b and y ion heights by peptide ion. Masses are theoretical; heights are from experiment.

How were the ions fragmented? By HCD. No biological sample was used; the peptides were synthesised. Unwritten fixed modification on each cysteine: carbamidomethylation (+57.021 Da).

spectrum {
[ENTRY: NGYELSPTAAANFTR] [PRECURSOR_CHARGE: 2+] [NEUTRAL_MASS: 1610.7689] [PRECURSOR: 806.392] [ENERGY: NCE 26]
m/z (Th) | RelativeIntensity | annotation
:--- | :--- | :---
172.072 | 7 | b2
175.119 | 2 | y1
276.167 | 1 | y2
335.135 | 26 | b3
423.235 | 1 | y3
464.178 | 19 | b4
474.749 | 4 | y9²⁺
518.265 | 3 | y10²⁺
537.278 | 3 | y4
577.262 | 6 | b5
608.315 | 5 | y5
664.294 | 10 | b6
679.352 | 8 | y6
720.859 | 1 | y13²⁺
750.389 | 4 | y7
851.437 | 4 | y8
948.490 | 100 | y9
1035.522 | 64 | y10
1148.606 | 27 | y11
1277.648 | 22 | y12
}

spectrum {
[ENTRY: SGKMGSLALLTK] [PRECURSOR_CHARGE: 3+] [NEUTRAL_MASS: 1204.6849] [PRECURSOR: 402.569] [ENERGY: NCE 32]
m/z (Th) | RelativeIntensity | annotation
:--- | :--- | :---
145.061 | 5 | b2
147.113 | 45 | y1
237.668 | 4 | y4²⁺
248.160 | 100 | y2
273.156 | 7 | b3
274.628 | 2 | b6²⁺
361.245 | 66 | y3
404.196 | 11 | b4
461.218 | 10 | b5
474.329 | 47 | y4
545.366 | 61 | y5
548.250 | 49 | b6
658.450 | 6 | y6
661.334 | 20 | b7
732.371 | 10 | b8
802.503 | 6 | y8
933.544 | 5 | y9
}

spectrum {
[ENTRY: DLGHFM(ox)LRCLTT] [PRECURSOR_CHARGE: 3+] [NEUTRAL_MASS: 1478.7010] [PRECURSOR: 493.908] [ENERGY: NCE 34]
m/z (Th) | RelativeIntensity | annotation
:--- | :--- | :---
120.066 | 100 | y1
221.113 | 12 | y2
229.118 | 20 | b2
286.140 | 3 | b3
423.199 | 17 | b4
455.728 | 2 | y7²⁺
493.747 | 13 | b8²⁺
529.262 | 6 | y8²⁺
570.267 | 6 | b5
573.763 | 57 | b9²⁺
626.302 | 6 | y10²⁺
630.305 | 24 | b10²⁺
650.329 | 2 | y5
680.829 | 6 | b11²⁺
717.302 | 3 | b6
763.413 | 3 | y6
910.448 | 3 | y7
1057.517 | 2 | y8
}

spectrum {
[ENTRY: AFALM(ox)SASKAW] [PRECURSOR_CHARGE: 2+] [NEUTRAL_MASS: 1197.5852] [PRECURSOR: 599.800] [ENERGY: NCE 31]
m/z (Th) | RelativeIntensity | annotation
:--- | :--- | :---
205.097 | 38 | y1
219.113 | 73 | b2
276.134 | 21 | y2
290.150 | 100 | b3
398.687 | 21 | y7²⁺
403.234 | 13 | b4
404.229 | 17 | y3
455.229 | 23 | y8²⁺
490.747 | 8 | y9²⁺
491.261 | 27 | y4
550.269 | 9 | b5
562.298 | 17 | y5
564.281 | 4 | y10²⁺
637.301 | 4 | b6
649.330 | 58 | y6
708.339 | 5 | b7
795.371 | 7 | b8
796.366 | 61 | y7
909.450 | 27 | y8
923.466 | 4 | b9
980.487 | 28 | y9
994.503 | 24 | b10
}

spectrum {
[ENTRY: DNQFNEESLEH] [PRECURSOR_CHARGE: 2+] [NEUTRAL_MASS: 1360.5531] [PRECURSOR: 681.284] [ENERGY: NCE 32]
m/z (Th) | RelativeIntensity | annotation
:--- | :--- | :---
156.077 | 100 | y1
230.077 | 55 | b2
285.119 | 40 | y2
358.136 | 53 | b3
372.164 | 2 | y6²⁺
398.203 | 23 | y3
429.185 | 1 | y7²⁺
485.235 | 46 | y4
505.204 | 12 | b4
566.749 | 2 | y9²⁺
614.278 | 32 | y5
743.321 | 26 | y6
748.290 | 2 | b6
857.364 | 60 | y7
1004.432 | 48 | y8
1132.491 | 4 | y9
}

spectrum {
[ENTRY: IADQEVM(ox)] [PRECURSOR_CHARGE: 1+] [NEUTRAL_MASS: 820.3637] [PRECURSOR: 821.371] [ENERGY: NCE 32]
m/z (Th) | RelativeIntensity | annotation
:--- | :--- | :---
166.053 | 100 | y1
185.128 | 33 | b2
265.122 | 80 | y2
300.155 | 37 | b3
394.164 | 14 | y3
428.214 | 43 | b4
522.223 | 12 | y4
557.257 | 70 | b5
656.325 | 30 | b6
}

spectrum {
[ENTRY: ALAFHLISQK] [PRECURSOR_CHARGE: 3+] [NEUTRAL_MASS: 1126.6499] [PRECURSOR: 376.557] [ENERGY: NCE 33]
m/z (Th) | RelativeIntensity | annotation
:--- | :--- | :---
147.113 | 44 | y1
185.128 | 30 | b2
275.171 | 15 | y2
362.203 | 69 | y3
363.219 | 100 | y6²⁺
436.753 | 18 | y7²⁺
472.272 | 18 | y8²⁺
475.287 | 51 | y4
528.814 | 3 | y9²⁺
588.372 | 69 | y5
653.377 | 2 | b6
725.430 | 38 | y6
872.499 | 5 | y7
943.536 | 2 | y8
}

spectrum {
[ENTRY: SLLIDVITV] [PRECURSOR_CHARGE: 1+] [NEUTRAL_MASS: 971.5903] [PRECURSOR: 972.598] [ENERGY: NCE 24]
m/z (Th) | RelativeIntensity | annotation
:--- | :--- | :---
201.123 | 1 | b2
219.134 | 2 | y2
314.207 | 11 | b3
427.292 | 10 | b4
431.286 | 2 | y4
542.318 | 18 | b5
546.313 | 3 | y5
641.387 | 100 | b6
659.397 | 3 | y6
754.471 | 57 | b7
772.482 | 1 | y7
855.519 | 35 | b8
}

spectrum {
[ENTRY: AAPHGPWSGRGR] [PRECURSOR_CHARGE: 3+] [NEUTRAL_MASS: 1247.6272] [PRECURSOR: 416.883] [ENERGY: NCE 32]
m/z (Th) | RelativeIntensity | annotation
:--- | :--- | :---
143.081 | 5 | b2
175.119 | 3 | y1
232.140 | 2 | y2
359.691 | 1 | y6²⁺
408.217 | 16 | y7²⁺
436.728 | 100 | y8²⁺
505.257 | 49 | y9²⁺
532.295 | 2 | y5
553.784 | 23 | y10²⁺
718.374 | 1 | y6
815.427 | 3 | y7
872.449 | 4 | y8
}

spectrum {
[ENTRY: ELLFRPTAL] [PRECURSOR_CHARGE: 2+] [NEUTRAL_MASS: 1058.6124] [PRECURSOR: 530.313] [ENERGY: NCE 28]
m/z (Th) | RelativeIntensity | annotation
:--- | :--- | :---
132.102 | 27 | y1
203.139 | 13 | y2
243.134 | 36 | b2
356.218 | 5 | b3
401.239 | 16 | y4
409.250 | 8 | y7²⁺
557.341 | 44 | y5
659.388 | 7 | b5
704.409 | 100 | y6
817.493 | 97 | y7
857.488 | 4 | b7
928.525 | 7 | b8
930.577 | 3 | y8
}

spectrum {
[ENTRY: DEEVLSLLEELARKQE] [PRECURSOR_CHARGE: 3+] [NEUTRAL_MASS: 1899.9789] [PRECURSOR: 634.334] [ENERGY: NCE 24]
m/z (Th) | RelativeIntensity | annotation
:--- | :--- | :---
245.077 | 61 | b2
276.119 | 1 | y2
374.119 | 45 | b3
473.188 | 20 | b4
501.764 | 3 | y8²⁺
558.306 | 8 | y9²⁺
586.272 | 5 | b5
614.848 | 10 | y10²⁺
658.364 | 54 | y11²⁺
714.906 | 100 | y12²⁺
764.441 | 62 | y13²⁺
828.962 | 97 | y14²⁺
}

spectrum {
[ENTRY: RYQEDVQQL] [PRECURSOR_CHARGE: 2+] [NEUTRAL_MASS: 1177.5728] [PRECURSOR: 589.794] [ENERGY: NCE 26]
m/z (Th) | RelativeIntensity | annotation
:--- | :--- | :---
132.102 | 6 | y1
260.160 | 25 | y2
320.172 | 3 | b2
346.654 | 9 | b5²⁺
388.219 | 5 | y3
396.188 | 16 | b6²⁺
448.230 | 7 | b3
460.217 | 8 | b7²⁺
524.246 | 15 | b8²⁺
577.273 | 8 | b4
692.300 | 59 | b5
791.368 | 88 | b6
919.427 | 100 | b7
1047.485 | 17 | b8
}

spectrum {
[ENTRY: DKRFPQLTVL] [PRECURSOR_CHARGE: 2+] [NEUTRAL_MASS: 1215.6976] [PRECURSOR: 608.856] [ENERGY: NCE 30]
m/z (Th) | RelativeIntensity | annotation
:--- | :--- | :---
132.102 | 31 | y1
231.170 | 35 | y2
244.129 | 2 | b2
332.218 | 5 | y3
386.709 | 10 | b6²⁺
400.230 | 5 | b3
443.251 | 26 | b7²⁺
493.775 | 100 | b8²⁺
543.309 | 89 | b9²⁺
547.299 | 12 | b4
551.343 | 4 | y9²⁺
670.413 | 3 | y6
772.410 | 29 | b6
817.482 | 4 | y7
885.494 | 42 | b7
973.583 | 4 | y8
986.542 | 23 | b8
1085.610 | 10 | b9
}

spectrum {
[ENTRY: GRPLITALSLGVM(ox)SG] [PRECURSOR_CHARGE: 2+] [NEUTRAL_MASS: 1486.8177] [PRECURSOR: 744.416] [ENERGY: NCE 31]
m/z (Th) | RelativeIntensity | annotation
:--- | :--- | :---
163.071 | 8 | y2
214.130 | 12 | b2
310.107 | 100 | y3
409.175 | 9 | y4
411.763 | 6 | b8²⁺
424.267 | 6 | b4
455.279 | 19 | b9²⁺
466.197 | 13 | y5
511.821 | 3 | b10²⁺
537.351 | 26 | b5
540.332 | 41 | b11²⁺
579.281 | 14 | y6
589.866 | 11 | b12²⁺
638.398 | 9 | b6
663.384 | 4 | b13²⁺
666.313 | 9 | y7
709.436 | 22 | b7
779.397 | 2 | y8
822.520 | 47 | b8
850.434 | 2 | y9
909.552 | 38 | b9
1022.636 | 48 | b10
1079.657 | 69 | b11
1178.726 | 73 | b12
1325.761 | 4 | b13
}